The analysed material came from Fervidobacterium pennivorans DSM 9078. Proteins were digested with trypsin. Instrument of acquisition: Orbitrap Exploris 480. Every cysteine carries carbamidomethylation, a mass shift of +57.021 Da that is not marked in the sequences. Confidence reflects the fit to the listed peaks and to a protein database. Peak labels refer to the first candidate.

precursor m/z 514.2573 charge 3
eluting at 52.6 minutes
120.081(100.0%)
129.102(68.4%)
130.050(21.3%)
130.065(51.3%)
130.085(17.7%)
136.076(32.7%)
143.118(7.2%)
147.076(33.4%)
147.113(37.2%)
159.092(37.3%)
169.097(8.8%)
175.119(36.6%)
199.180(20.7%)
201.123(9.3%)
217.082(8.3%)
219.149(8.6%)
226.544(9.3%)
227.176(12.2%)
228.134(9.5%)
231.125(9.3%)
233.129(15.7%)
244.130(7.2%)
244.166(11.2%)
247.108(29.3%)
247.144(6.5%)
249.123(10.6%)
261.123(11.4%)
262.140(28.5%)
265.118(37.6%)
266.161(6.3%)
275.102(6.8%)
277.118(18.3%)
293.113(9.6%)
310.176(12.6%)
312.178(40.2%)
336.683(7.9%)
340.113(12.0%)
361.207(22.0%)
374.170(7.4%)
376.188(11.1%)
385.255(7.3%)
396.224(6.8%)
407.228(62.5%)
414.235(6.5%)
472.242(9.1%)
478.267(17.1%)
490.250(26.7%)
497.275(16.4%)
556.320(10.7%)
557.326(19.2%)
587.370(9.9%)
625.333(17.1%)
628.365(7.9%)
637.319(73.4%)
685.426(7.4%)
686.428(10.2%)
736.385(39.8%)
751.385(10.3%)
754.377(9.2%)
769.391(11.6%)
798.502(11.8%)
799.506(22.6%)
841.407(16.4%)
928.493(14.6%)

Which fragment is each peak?
147.113 y1 +K | 310.176 y2 +Y | 407.228 y3 +P | 478.267 y4 +A | 625.333 y5 +F | 754.377 y6 +E | 841.407 y7 +S | 266.161 b2 +KH | 129.102 y1-H2O | 130.085 y1-NH3 | 147.076 y2-NH3++ | 231.125 y4-NH3++ | 120.081 imm(F) | 136.076 imm(Y) | 159.092 imm(W)

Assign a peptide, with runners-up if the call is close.
KHFTWSEFAPYK
Est. probability: 99%
Competing matches: none close

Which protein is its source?
ABC-type sugar transport system, periplasmic component (Ferpe_1216, H9UCR1), residues 110 to 121.

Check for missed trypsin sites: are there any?
1 missed, following K1.

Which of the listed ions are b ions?
b2.